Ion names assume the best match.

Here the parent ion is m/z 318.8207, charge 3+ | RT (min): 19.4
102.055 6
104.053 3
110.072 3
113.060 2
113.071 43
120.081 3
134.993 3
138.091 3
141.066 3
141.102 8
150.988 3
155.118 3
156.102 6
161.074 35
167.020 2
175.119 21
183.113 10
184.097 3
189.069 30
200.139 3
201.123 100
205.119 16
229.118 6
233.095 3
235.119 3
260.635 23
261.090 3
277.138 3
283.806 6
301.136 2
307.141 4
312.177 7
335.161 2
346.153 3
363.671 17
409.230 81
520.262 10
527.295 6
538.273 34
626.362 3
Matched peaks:
- 102.055: imm. E
- 104.053: imm. M
- 110.072: imm. H
- 161.074: GM-CO internal
- 175.119: y1
- 189.069: GM internal
- 201.123: a2
- 205.119: y3++
- 229.118: b2
- 233.095: ME-CO internal
- 235.119: PH internal
- 260.635: y4-H2O++
- 261.090: ME internal
- 312.177: y2
- 335.161: y5++
- 363.671: y6++
- 409.230: y3
- 520.262: y4-H2O
- 538.273: y4
Best candidate: DLGMEPHR [very high]
Mods: none; Elemental formula: C39H63N13O13S; Calculated monoisotopic mass: 953.4389 Da; Error: +1.4 ppm; Cleavages seen: 6 of 7; Source protein: Proteasome subunit beta type-1 (PSMB1, P20618); Location: 14-21; Protein's organism: Homo sapiens; Order not shown by the fragments: D1-L2

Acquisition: In terms of species, the sample is from Homo sapiens. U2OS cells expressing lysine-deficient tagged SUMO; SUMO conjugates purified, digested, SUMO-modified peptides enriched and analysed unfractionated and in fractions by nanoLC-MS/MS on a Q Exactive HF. The sample: strain: U2OS; material: cells; method: Q Exactive HF. The protease here was trypsin. The peptide ions were fragmented by HCD.